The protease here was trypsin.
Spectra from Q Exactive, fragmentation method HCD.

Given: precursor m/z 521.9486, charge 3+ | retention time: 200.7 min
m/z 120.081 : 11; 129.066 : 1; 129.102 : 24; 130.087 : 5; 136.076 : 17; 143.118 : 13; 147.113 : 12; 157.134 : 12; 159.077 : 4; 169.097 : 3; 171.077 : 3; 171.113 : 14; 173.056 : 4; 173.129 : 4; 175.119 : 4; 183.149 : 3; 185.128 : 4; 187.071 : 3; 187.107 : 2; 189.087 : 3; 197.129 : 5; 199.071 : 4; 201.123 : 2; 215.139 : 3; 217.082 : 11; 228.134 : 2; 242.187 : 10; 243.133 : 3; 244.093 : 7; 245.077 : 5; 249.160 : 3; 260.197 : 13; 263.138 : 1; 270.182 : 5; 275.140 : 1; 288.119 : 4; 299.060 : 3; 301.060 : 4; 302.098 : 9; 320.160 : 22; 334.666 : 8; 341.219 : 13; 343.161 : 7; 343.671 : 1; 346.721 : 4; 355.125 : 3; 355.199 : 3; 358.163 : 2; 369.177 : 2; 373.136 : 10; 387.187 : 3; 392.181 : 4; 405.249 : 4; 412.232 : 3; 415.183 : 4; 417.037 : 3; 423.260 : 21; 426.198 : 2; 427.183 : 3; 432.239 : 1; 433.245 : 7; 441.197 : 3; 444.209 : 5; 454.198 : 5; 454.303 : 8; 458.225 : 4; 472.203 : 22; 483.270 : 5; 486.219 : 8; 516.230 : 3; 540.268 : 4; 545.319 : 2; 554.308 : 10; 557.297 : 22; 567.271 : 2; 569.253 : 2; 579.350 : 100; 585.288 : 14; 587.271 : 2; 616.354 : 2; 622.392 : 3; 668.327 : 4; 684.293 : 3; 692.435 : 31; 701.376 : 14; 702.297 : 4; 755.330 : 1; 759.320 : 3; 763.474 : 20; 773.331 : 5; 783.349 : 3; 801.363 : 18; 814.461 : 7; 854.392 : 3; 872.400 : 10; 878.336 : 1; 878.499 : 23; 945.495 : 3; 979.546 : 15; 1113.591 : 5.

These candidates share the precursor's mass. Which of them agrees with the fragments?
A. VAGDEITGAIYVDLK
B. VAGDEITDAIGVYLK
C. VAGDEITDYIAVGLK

Answer: B, VAGDEITDAIGVYLK.

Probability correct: 0.99
Fragment ions:
| m/z | ion |
|---|---|
| 147.113 | y1 |
| 260.197 | y2 |
| 423.260 | y3 |
| 579.350 | y5 |
| 692.435 | y6 |
| 346.721 | y6^2 |
| 763.474 | y7 |
| 878.499 | y8 |
| 979.546 | y9 |
| 171.113 | b2 |
| 228.134 | b3 |
| 343.161 | b4 |
| 472.203 | b5 |
| 585.288 | b6 |
| 801.363 | b8 |
| 872.400 | b9 |
| 129.102 | y1-H2O |
| 130.087 | y1-NH3 |
| 242.187 | y2-H2O |
| 405.249 | y3-H2O |
| 454.198 | b5-H2O |
| 668.327 | b7-H2O |
| 783.349 | b8-H2O |
| 854.392 | b9-H2O |
| 143.118 | a2 |
| 444.209 | a5 |
| 557.297 | a6 |
| 129.066 | int(AG) |
| 157.134 | int(AI-CO) |
| 159.077 | int(DA-CO) |
| 173.056 | int(GD) |
| 185.128 | int(AI) |
| 187.071 | int(DA) |
| 189.087 | int(TD-CO) |
| 197.129 | int(IT-H2O) |
| 199.071 | int(TD-H2O) |
| 215.139 | int(IT) |
| 217.082 | int(TD) |
| 243.133 | int(EI) |
| 244.093 | int(AGD) |
| 245.077 | int(DE) |
| 263.138 | int(VY) |
| 270.182 | int(IGV) |
| 288.119 | int(TDA) |
| 302.098 | int(GDE) |
| 320.160 | int(GVY) |
| 341.219 | int(AIGV) |
| 358.163 | int(DEI) |
| 373.136 | int(AGDE) |
| 415.183 | int(GDEI) |
| 433.245 | int(IGVY) |
| 136.076 | immonium Y |